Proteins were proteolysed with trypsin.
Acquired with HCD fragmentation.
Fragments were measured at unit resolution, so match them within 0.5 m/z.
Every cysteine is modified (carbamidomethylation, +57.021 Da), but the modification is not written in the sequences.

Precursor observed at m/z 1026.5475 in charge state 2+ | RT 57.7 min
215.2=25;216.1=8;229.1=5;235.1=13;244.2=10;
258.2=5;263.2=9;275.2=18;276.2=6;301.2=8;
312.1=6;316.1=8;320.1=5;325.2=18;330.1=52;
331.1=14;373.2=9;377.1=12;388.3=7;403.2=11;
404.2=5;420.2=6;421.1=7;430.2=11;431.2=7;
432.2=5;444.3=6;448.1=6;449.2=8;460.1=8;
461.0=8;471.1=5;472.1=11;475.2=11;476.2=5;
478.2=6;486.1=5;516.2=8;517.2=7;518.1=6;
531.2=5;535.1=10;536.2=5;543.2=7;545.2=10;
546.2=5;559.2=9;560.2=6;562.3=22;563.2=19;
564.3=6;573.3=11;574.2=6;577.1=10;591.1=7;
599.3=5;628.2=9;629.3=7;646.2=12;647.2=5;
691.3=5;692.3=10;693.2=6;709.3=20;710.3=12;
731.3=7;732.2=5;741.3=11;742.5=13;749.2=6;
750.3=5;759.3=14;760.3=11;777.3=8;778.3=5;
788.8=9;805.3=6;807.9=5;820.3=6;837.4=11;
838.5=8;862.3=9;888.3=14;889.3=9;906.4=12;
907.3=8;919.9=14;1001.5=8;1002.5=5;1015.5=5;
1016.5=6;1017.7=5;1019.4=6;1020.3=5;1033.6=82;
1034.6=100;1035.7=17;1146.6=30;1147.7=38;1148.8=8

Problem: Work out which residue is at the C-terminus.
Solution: Residue: lysine (K).

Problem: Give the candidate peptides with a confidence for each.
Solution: TIDFGGWELPVQFSSIKK
Chance of being right: 0.99

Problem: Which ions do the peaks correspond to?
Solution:
* 215.2 = b2
* 258.2 = y2-17
* 275.2 = y2
* 312.1 = b3-18
* 330.1 = b3
* 388.3 = y3
* 449.2 = a4
* 475.2 = y4
* 516.2 = b5-18
* 545.2 = y5-17
* 562.3 = y5
* 573.3 = b6-18
* 691.3 = y6-18
* 709.3 = y6
* 710.3 = y6 M+1
* 731.3 = y12^2
* 749.2 = a7
* 759.3 = b7-18
* 777.3 = b7
* 778.3 = b7 M+1
* 837.4 = y7
* 838.5 = y7 M+1
* 888.3 = b8-18
* 889.3 = b8-18 M+1
* 906.4 = b8
* 907.3 = b8 M+1
* 1001.5 = b9-18
* 1002.5 = b9-18 M+1
* 1015.5 = y9-18
* 1019.4 = b9
* 1020.3 = b9 M+1
* 1033.6 = y9
* 1146.6 = y10

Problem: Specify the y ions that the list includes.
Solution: y2, y3, y4, y5, y6, y7, y9, y10 and y12.

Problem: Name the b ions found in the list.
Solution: b2, b3, b7, b8 and b9.

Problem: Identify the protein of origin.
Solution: Aminomethyltransferase (gcvT, P54378), residues 18 to 35.

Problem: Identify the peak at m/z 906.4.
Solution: The annotation at m/z 906.4 is b8, which stands for the first 8 residues (TIDFGGWE), charge 1+.